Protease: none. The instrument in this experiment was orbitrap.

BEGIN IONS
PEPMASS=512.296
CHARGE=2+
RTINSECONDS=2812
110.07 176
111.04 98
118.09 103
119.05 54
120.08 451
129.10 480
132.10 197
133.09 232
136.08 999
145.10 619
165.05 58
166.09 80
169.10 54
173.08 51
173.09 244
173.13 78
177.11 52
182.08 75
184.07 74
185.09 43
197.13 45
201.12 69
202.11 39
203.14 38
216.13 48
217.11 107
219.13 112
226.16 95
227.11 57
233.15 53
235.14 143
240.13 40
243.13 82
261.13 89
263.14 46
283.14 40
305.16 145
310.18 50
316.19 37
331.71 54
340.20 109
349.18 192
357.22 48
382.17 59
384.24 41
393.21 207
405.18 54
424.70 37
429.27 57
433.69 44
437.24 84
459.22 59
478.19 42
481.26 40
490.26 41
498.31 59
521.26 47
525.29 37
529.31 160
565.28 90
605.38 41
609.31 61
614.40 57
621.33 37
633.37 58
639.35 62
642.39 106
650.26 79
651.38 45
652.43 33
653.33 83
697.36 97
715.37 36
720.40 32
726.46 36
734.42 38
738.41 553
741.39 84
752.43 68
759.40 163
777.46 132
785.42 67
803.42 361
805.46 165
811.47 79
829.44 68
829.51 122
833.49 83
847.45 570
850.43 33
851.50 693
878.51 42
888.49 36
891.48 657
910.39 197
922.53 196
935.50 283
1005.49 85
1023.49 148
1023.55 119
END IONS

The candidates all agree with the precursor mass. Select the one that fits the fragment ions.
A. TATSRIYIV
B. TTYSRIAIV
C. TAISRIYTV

Choice C, TAISRIYTV. Tally of matched b and y ions: 4 for A, 4 for B and 10 for C.

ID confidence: confident, 99%
Peak labels: {"y1": 118.09, "imm(Y)": 136.08, "a2": 145.10, "b2": 173.09, "y2-H2O": 201.12, "y2": 219.13, "int ISR": 357.22, "b5": 529.31, "a6": 614.40, "y5-H2O": 633.37, "b6": 642.39, "y5": 651.38, "y6-H2O": 720.40, "y6": 738.41, "a7": 777.46, "b7": 805.46, "y7-H2O": 833.49, "y7": 851.50, "b8-H2O": 888.49, "y8": 922.53}